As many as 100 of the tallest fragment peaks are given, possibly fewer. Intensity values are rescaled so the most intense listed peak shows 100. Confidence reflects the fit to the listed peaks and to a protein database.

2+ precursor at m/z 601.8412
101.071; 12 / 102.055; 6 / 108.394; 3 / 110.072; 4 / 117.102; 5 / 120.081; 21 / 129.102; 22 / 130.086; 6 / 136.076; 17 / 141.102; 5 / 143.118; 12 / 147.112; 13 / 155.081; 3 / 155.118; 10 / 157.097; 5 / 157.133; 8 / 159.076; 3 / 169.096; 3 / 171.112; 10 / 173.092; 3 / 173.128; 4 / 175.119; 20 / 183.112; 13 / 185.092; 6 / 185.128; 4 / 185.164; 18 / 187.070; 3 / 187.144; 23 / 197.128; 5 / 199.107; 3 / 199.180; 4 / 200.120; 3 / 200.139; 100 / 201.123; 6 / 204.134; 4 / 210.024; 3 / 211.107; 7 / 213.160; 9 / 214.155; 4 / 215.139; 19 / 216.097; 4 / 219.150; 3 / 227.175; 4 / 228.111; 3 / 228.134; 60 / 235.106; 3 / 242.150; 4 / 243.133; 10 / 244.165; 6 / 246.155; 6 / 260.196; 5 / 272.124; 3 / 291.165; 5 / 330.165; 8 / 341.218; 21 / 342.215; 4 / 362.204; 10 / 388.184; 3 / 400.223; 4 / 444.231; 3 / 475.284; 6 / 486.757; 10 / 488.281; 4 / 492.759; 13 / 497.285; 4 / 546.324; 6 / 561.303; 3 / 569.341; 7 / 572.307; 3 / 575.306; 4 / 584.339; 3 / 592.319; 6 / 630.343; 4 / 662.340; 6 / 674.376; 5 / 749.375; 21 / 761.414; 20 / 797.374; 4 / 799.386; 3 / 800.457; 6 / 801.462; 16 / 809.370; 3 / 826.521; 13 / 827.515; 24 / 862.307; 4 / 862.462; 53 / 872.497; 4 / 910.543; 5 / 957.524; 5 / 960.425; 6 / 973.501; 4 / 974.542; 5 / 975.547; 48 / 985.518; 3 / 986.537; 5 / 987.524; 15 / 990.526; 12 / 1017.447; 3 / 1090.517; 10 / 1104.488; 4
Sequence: IVQISSSIEAR (confident)
Elemental formula: C51H91N15O18
Monoisotopic mass: 1201.6667 Da
Error: +1.0 ppm
Backbone bonds with an ion: 8 of 10
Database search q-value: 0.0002
What each peak is: 862.46: y8; 341.22: b3; 749.38: y7; 175.12: y1; 185.16: a2; 101.07: imm(Q); 990.53: y9; 486.76: y9-H2O++; 213.16: b2; 102.06: imm(E); 246.16: y2; 662.34: y6; 957.52: b9; 488.28: y4; 575.31: y5; 973.50: y9-NH3
Apparently also in the isolation window: NILTSQALASGK (2+, m/z 601.84): 147.11: y1; 204.13: y2; 228.13: b2; 291.17: y3; 362.20: y4; 475.28: y5; 546.32: y6; 761.41: y8; 975.55: y10

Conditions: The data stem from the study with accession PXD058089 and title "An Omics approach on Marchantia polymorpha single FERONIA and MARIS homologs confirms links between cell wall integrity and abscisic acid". Species: Marchantia polymorpha. Sample details: run type: fraction series; material: thallus with rhizoids; pooled conditions: Tak-1, Tak-2, Mpfer-1, Mpmri-1; extract: strong cation exchange fractionation; fraction: SCX fraction 6. The proteins were cleaved with trypsin. MS2 spectra: HCD, acquired on Q Exactive Plus.